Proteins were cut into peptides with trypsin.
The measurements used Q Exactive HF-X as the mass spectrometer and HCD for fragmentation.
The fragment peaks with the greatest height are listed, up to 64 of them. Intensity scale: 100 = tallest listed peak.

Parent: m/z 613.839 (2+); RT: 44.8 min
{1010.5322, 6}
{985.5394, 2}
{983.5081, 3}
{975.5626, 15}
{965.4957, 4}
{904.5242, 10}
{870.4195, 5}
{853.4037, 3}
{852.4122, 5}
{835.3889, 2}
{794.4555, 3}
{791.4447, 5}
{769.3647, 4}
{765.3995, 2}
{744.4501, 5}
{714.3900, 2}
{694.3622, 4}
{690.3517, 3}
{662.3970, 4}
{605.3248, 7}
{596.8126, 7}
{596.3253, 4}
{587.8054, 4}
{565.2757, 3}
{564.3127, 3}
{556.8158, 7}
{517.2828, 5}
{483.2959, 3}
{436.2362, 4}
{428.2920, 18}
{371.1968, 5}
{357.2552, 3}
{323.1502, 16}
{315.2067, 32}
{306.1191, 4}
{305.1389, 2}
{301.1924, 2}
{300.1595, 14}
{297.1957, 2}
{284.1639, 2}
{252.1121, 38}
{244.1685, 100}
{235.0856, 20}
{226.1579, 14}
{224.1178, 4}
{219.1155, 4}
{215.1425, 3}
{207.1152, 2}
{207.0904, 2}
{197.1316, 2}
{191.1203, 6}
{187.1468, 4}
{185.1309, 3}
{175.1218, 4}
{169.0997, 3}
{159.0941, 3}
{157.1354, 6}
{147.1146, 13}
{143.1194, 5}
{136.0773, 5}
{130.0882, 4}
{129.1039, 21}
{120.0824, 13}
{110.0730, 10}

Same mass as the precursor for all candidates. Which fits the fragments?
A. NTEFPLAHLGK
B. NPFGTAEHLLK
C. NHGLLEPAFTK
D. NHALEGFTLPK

D, namely NHALEGFTLPK. Totals of matched b and y ions: 2 for A, 2 for B, 4 for C and 15 for D.

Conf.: 0.99
Peak assignments:
y1	147.1146
y2	244.1685
y3	357.2552
y6	662.3970
y7	791.4447
y8	904.5242
y9	975.5626
y10++	556.8158
b2	252.1121
b3	323.1502
b4	436.2362
b5	565.2757
b7	769.3647
b8	870.4195
b9	983.5081
y1-H2O	129.1039
y1-NH3	130.0882
y2-H2O	226.1579
b2-NH3	235.0856
b3-H2O	305.1389
b8-H2O	852.4122
b9-H2O	965.4957
a2	224.1178
parent-NH3++	605.3248
internal AL-CO	157.1354
internal AL	185.1309
internal TL-CO	187.1468
internal TL-H2O	197.1316
internal TL	215.1425
internal LEG	300.1595
internal ALEG	371.1968
imm. H	110.0730
imm. F	120.0824